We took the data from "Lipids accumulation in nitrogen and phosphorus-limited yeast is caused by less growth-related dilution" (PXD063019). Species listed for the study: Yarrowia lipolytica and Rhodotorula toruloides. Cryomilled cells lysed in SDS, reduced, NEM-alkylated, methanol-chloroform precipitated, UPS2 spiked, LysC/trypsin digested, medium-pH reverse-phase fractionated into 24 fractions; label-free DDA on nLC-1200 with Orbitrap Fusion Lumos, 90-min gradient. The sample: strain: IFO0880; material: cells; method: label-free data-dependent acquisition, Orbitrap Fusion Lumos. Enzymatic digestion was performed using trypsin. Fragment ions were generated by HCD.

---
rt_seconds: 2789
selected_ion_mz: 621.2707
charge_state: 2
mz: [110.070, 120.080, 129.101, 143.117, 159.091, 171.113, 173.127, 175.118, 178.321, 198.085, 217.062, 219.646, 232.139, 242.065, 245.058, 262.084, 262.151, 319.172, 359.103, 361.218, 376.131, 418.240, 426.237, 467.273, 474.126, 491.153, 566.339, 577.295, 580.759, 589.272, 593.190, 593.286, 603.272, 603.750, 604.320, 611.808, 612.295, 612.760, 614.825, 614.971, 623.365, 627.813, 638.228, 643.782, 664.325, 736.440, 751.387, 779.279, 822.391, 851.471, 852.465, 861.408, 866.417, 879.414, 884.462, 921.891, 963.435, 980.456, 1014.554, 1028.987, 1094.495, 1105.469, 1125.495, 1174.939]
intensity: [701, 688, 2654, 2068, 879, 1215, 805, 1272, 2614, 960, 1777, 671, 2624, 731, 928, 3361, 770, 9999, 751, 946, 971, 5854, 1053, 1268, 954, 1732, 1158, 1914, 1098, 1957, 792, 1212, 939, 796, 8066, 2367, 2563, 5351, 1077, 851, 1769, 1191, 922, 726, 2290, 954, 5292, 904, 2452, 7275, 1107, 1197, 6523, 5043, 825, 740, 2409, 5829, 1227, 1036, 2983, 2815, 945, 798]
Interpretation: M(+15.99)NNDFWVSGR - 99%
Modified residues: oxidation on M1; Error: -2.1 ppm; Matched intensity: 52%; Bonds covered: 9 of 9; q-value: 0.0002; Measured neutral mass: 1240.527 Da; Order not fixed by the main ion series: none
Fragment ions:
immonium F 120.080
immonium W 159.091
y1 175.118
b2-CH4SO 198.085
y2 232.139
b2-NH3 245.058
b2 262.084
y3 319.172
b3-NH3 359.103
b3 376.131
y4 418.240
b4-NH3 474.126
b4 491.153
prec-CH4SO^2 589.272
y5 604.320
prec-NH3^2 612.760
b5 638.228
y6 751.387
y7 866.417
y8-NH3 963.435
y8 980.456
y9 1094.495
Likely co-fragmented peptide: GGRPVVGLDMGGTSTDVSR, 3+, precursor 620.98. Ions: y2 262.151, y3 361.218, b5 467.273, b6 566.339, y5 577.295, b7 623.365, y6 664.325, b8 736.440, y8 822.391, b9 851.471, y9 879.414